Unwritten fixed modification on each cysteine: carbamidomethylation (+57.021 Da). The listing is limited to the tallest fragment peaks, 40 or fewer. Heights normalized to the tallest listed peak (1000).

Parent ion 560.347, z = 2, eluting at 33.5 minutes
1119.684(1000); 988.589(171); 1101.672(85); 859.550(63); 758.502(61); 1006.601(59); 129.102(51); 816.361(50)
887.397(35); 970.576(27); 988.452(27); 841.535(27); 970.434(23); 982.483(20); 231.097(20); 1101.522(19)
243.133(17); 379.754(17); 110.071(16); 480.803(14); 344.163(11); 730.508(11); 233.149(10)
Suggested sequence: VRKKFVTEL
Reliability: 0.90
Modified residues: none | Matched intensity: 76% | Protein match: Protein furry homolog-like (FRYL, O94915) | Location: 195-203 | Protein's organism: Homo sapiens | Observed mass: 1118.679 Da
Annotation: y2-H2O at 243.133 | b6^2+ at 379.754 | a6 at 730.508 | b6 at 758.502 | b7-H2O at 841.535 | b7 at 859.550 | b8-H2O at 970.576 | b8 at 988.589 | parent at 1119.684
Probably mixed in: HPISDHEATL, 2+, precursor 560.28. Ions: y2 at 233.149 | b7 at 816.361 | b8 at 887.397 | y9 at 982.483 | b9 at 988.452

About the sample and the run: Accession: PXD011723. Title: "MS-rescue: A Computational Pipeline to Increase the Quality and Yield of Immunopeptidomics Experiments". Sample origin: Homo sapiens. Was there a digestion step? No, the peptides were measured without protease treatment. Analysis was carried out on Orbitrap Fusion Lumos.